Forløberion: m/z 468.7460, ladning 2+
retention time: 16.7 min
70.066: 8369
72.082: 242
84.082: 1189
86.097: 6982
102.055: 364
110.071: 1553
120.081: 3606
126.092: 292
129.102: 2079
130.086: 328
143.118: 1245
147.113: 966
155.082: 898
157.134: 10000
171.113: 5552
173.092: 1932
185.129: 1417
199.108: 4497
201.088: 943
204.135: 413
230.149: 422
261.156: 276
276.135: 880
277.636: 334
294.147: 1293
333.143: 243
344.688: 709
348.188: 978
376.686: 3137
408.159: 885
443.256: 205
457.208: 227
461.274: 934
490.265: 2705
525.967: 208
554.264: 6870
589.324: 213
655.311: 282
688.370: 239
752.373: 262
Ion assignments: 157.134 a2+; 70.066 immonium P; 86.097 immonium L/I; 554.264 y4+; 171.113 internal-PT-CO; 199.108 internal-PT; 376.686 y6++; 490.265 y4-CH4SO+; 129.102 y1-H2O+; 185.129 b2+; 294.147 y2+; 84.082 immonium K-NH3; 147.113 y1+; 408.159 internal-PYM[Oxidation]; 276.135 y2-H2O+; 344.688 y6-CH4SO++; 230.149 y2-CH4SO+; 277.636 y4++; 130.086 y1-NH3+; 655.311 y5+; 688.370 y6-CH4SO+; 457.208 y3+
Call: AIPTPYM[Oxidation]K
Posterior probability: 0.99
Modified residues: oxidation on M7; Molecular formula: C43H69N9O12S; Calculated mass: 935.4786 Da; Error: -1.3 ppm; Share of listed intensity explained: 80%; Source protein: Zinc protease PqqE (pqqE, O25656); Taxon: Helicobacter pylori; Precursor neutral mass: 935.477 Da; Order taken from the database: A1-I2

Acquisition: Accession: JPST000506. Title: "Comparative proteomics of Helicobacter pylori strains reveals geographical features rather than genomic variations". Conditions of this sample: organism: Helicobacter pylori. The proteins were cleaved with trypsin.